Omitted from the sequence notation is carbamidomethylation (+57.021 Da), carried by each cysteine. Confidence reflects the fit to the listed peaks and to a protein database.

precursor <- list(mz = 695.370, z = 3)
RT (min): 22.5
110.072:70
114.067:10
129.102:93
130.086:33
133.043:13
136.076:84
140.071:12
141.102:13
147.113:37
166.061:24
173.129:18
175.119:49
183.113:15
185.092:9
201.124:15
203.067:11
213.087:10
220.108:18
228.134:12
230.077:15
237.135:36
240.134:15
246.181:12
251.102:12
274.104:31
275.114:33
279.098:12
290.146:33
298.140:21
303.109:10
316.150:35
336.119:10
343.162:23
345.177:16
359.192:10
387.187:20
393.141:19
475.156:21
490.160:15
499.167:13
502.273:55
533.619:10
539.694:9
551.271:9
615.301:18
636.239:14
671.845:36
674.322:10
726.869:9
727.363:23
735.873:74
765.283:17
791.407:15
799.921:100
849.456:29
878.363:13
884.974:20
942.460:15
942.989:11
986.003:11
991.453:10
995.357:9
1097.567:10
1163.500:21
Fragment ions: y14²⁺ = 799.921 | y13²⁺ = 735.873 | y4 = 502.273 | y1 = 175.119 | y12²⁺ = 671.845 | b3 = 316.150 | internal SDA = 274.104 | y15²⁺ = 849.456 | y13-NH3²⁺ = 727.363 | b3-H2O = 298.140 | b4 = 387.187 | y16²⁺ = 884.974 | a2 = 173.129 | y11²⁺ = 615.301 | b2-H2O = 183.113 | b2 = 201.124 | y14-NH3²⁺ = 791.407 | y18²⁺ = 986.003 | a4 = 359.192 | y6 = 674.322 | y10²⁺ = 551.271 | y13-H2O²⁺ = 726.869
Best hit: LSDAVKQLQAAERGDAQQR (90%)
Modifications: none; Elemental formula: C85H146N30O31; Monoisotopic mass: 2083.0770 Da; Share of listed intensity explained: 42%; From protein: Laminin subunit alpha-4 (LAMA4, Q16363); Residues: 712-730; Organism: Homo sapiens; Order taken from the database: A10-R13, G14-D15, A16-Q18

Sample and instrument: Sample species: Homo sapiens. Recorded for this sample: strain: HUVEC (primary human umbilical vein endothelial cells); material: cell culture supernatant (secretome); treatment: interleukin-1 beta; method: shotgun LC-MS/MS, Q Exactive. Digestion was done with trypsin. Fragmentation mode: HCD.